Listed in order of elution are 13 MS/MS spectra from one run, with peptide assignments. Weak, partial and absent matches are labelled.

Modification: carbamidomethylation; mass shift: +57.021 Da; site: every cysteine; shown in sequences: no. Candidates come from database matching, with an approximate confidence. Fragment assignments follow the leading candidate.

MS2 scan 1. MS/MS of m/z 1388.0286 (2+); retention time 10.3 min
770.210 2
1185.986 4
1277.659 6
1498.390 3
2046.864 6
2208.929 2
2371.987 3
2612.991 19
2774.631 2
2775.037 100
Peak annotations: none made
Call: none found

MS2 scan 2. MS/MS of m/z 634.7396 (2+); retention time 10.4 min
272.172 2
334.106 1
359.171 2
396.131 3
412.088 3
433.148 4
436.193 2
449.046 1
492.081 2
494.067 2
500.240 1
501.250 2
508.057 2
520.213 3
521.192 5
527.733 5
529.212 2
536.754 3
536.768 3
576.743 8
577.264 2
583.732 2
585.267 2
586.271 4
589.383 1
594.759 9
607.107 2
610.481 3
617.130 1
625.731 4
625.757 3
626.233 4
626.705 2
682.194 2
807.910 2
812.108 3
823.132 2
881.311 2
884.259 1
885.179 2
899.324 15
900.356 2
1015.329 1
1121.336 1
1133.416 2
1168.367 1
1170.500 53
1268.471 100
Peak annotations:
y(2) 272.172
b(4) 500.240
y(8)-H3PO4++ 529.212
precursor-H2O++ 625.731
precursor-NH3++ 626.233
y(4) 682.194
y(6) 884.259
b(7)-H3PO4 899.324
precursor 1268.471
Call: IDRDSY(+79.97)S(+79.97)PR
Probability: 80%
Alternative assignments: IDRDS(+79.97)Y(+79.97)SPR [5%]; IDRDS(+79.97)YS(+79.97)PR [5%]
The site of the modification is ambiguous.
Protein: Protein SCAF11 (SCAF11, Q99590)

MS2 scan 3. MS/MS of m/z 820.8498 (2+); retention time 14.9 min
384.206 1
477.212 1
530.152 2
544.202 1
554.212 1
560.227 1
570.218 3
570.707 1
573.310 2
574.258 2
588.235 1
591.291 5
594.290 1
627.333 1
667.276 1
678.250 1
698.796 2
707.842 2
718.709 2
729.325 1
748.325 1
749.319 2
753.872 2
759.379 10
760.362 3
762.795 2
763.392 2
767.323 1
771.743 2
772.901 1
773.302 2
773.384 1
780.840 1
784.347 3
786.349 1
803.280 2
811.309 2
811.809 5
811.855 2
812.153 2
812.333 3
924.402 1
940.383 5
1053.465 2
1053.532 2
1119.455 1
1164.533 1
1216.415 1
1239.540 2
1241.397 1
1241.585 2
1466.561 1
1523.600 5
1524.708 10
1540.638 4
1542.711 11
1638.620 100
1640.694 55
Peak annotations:
b(6)-H2O 570.218
y(5)-NH3 574.258
b(6) 588.235
y(5) 591.291
y(7) 759.379
b(8)-H3PO4 784.347
precursor-H2O++ 811.855
precursor-NH3++ 812.333
y(8) 940.383
y(9) 1053.465
y(11) 1239.540
b(14) 1466.561
precursor 1640.694
Call: EGSQGELT(+79.97)PANSQSR
Probability: 90%
Intensity explained: 33% | Protein: COP9 signalosome complex subunit 1 (GPS1, Q13098)

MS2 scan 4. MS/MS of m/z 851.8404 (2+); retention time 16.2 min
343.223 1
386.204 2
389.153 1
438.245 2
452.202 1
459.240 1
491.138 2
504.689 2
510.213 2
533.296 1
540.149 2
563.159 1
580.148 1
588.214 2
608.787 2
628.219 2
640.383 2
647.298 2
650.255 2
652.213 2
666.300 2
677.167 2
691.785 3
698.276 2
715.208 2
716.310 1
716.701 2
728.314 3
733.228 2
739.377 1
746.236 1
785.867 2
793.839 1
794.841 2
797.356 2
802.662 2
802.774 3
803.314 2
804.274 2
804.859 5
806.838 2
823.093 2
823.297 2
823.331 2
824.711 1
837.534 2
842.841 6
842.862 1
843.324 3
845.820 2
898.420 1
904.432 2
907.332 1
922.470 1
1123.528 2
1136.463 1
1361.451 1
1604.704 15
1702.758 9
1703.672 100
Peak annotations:
y(4) 510.213
b(5) 580.148
y(5) 666.300
b(6)-H2O 677.167
precursor-H2O++ 842.841
precursor-NH3++ 843.324
y(8)-NH3 904.432
y(10) 1123.528
Call: SGCCDDSALARS(+79.97)PAR
Probability: 60%
Alternative assignments: other [40%]

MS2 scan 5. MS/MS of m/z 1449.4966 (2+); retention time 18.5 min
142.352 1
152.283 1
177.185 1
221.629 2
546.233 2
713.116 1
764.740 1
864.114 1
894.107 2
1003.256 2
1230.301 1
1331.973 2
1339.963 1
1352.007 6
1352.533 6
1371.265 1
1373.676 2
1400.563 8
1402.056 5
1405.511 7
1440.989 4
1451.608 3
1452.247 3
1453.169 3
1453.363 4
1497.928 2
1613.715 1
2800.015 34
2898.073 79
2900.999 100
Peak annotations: none made
Call: unknown

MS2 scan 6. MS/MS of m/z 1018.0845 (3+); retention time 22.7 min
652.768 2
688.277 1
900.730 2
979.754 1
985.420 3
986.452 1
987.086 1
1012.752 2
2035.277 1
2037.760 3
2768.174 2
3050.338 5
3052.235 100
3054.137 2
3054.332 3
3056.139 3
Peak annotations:
y(10)++ 652.768
y(11)++ 688.277
precursor-H3PO4+++ 985.420
precursor 3052.235
Call: ADSPPPSY(+79.97)PTQQAEQAPNTCECHVCK
Probability: 25%
Alternative assignments: ADS(+79.97)PPPSYPTQQAEQAPNTCECHVCK [20%]; ADSPPPS(+79.97)YPTQQAEQAPNTCECHVCK [10%]; ADSPPPSYPT(+79.97)QQAEQAPNTCECHVCK [5%]; other [40%]
The site of the modification is ambiguous.

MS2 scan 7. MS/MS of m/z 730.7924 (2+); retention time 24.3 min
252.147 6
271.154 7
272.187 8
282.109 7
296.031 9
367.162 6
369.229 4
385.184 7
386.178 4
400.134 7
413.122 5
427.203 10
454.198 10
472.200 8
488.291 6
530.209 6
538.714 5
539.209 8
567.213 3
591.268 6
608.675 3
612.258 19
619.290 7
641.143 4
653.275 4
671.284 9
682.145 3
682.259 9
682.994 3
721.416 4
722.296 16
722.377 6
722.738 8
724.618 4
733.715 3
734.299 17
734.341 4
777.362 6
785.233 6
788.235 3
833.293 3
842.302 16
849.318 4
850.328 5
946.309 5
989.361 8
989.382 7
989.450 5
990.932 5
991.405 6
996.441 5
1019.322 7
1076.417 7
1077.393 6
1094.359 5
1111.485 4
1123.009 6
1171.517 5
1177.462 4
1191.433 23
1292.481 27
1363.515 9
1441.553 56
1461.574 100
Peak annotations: none made
Call: no peptide assigned

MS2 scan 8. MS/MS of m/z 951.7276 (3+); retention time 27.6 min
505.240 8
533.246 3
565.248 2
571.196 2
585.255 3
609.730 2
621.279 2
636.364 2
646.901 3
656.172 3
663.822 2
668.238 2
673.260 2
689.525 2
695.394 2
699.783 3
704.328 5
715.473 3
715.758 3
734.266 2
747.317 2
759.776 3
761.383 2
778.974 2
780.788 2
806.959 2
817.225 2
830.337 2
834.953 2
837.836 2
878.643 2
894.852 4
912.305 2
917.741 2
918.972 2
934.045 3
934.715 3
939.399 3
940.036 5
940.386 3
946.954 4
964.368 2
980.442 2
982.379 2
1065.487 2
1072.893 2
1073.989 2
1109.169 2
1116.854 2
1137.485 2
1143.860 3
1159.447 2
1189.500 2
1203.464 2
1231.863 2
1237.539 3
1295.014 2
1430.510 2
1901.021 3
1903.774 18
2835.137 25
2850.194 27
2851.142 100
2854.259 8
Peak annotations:
y(5) 505.240
y(11)++ 533.246
y(14)++ 704.328
b(13)++ 780.788
b(6)-NH3 817.225
b(15)++ 894.852
y(11) 1065.487
Call: QTS(+79.97)NRS(+79.97)EPSGEINIDSSGETVGSGER
Probability: 15%
Alternative assignments: QT(+79.97)SNRS(+79.97)EPSGEINIDSSGETVGSGER [10%]; QTSNRS(+79.97)EPS(+79.97)GEINIDSSGETVGSGER [10%]; QTS(+79.97)NRSEPS(+79.97)GEINIDSSGETVGSGER [10%]; other [55%]
The site of the modification is ambiguous.

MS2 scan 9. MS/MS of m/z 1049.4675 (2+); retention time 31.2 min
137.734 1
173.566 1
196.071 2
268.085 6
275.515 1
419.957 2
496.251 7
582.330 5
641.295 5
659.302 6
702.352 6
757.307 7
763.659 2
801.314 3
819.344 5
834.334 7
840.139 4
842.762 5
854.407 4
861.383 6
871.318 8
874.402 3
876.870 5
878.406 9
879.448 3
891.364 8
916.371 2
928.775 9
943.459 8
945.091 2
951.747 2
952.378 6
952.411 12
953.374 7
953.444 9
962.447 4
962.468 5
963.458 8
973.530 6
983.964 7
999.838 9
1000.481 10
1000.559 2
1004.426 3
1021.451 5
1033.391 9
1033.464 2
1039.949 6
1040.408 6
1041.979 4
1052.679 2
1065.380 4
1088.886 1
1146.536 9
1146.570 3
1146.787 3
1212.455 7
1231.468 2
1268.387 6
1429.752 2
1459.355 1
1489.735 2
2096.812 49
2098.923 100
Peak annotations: none made
Call: no peptide assigned

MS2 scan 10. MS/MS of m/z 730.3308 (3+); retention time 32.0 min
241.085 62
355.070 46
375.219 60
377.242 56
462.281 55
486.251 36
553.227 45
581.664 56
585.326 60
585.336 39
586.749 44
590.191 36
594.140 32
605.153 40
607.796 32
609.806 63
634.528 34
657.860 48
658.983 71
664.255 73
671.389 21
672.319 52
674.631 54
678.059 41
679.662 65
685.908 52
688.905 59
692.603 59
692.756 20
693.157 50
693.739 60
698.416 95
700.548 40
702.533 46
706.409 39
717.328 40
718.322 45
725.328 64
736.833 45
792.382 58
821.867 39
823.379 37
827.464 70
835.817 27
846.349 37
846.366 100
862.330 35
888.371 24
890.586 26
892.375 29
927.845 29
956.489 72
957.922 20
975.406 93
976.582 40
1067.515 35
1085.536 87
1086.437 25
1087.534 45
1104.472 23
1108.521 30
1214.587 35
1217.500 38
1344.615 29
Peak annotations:
y(3) 375.219
b(4) 486.251
b(5) 585.326
b(10)++ 607.796
b(11)++ 672.319
b(6) 698.416
y(5) 717.328
b(12)++ 736.833
b(7) 827.464
y(6) 846.366
b(8) 956.489
y(7) 975.406
b(9)-H2O 1067.515
b(9) 1085.536
y(8)-H2O 1086.437
b(10) 1214.587
Call: KVEEVLEEEEEEY(+79.97)VVEK
Probability: 99%
Intensity explained: 31% | Protein: Chromobox protein homolog 1 (CBX1, P83916)

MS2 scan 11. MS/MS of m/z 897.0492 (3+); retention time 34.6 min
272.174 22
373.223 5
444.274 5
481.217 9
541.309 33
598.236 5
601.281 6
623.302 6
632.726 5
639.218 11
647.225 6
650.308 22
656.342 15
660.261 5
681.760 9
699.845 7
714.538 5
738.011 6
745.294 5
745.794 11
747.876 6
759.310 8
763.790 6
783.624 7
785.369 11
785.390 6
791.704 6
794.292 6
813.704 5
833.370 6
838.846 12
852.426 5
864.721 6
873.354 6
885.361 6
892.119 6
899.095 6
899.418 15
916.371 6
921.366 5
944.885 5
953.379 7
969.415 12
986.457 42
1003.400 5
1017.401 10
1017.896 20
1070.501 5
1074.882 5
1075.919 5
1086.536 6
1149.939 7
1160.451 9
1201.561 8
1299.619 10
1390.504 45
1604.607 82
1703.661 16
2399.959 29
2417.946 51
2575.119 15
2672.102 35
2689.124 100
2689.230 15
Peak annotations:
y(2) 272.174
y(3) 373.223
y(5) 541.309
y(12)++ 650.308
y(6) 656.342
y(13)++ 699.845
b(13)++ 745.294
y(14)-NH3++ 747.876
y(7) 785.369
b(14)-NH3++ 794.292
y(8) 899.418
y(9)-NH3 969.415
y(9) 986.457
b(18)++ 1017.401
b(18)++ isotope 1017.896
b(21)-H2O++ 1149.939
y(12) 1299.619
b(12) 1390.504
b(14) 1604.607
b(15) 1703.661
b(22)-H2O 2399.959
b(22) 2417.946
precursor 2689.124
Call: Y(+79.97)DSDGDKSDDLVVDVSNEDPATPR
Probability: 90%
Intensity explained: 64% | Protein: Transducin-like enhancer protein 3 (TLE3, Q04726)

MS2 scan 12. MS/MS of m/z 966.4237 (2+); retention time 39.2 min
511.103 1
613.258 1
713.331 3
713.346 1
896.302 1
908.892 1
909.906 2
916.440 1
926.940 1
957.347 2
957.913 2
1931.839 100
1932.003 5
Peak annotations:
b(5) 613.258
y(5) 713.331
y(14)++ 908.892
precursor-NH3++ 957.913
precursor 1931.839
Call: DRDPEAQFEMPY(+79.97)VVR
Probability: 60%
Alternative assignments: other [40%]

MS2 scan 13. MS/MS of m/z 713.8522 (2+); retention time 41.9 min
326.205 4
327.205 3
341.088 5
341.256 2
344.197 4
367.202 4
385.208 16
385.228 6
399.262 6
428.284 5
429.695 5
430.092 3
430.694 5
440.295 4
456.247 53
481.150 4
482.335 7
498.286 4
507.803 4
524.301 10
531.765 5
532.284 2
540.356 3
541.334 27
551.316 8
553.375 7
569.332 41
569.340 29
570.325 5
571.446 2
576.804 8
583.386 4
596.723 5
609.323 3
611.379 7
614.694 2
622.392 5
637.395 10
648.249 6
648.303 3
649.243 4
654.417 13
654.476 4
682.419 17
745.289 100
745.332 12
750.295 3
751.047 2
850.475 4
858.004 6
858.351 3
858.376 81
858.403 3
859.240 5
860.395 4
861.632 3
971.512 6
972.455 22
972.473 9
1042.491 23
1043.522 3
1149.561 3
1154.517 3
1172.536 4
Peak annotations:
int(PY(+79.97)) 341.088
b(4)-H2O 367.202
b(4) 385.208
y(6)++ 429.695
b(5) 456.247
a(6) 541.334
b(6)-H2O 551.316
b(6) 569.332
y(4) 648.249
a(7) 654.417
b(7) 682.419
y(5) 745.289
y(6) 858.376
y(8) 1042.491
y(9)-NH3 1154.517
Call: AALEALLPY(+79.97)TER
Probability: 90%
Intensity explained: 60% | Protein: Transducin beta-like protein 3 (TBL3, Q12788)

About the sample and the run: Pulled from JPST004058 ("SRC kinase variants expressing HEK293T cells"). Material from Homo sapiens was analysed. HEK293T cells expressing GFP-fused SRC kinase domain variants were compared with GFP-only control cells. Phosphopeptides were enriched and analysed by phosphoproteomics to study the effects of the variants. Recorded for this sample: strain: HEK293T; material: cell lysate; extract: TiO2 phosphopeptide enrichment. Digested with trypsin.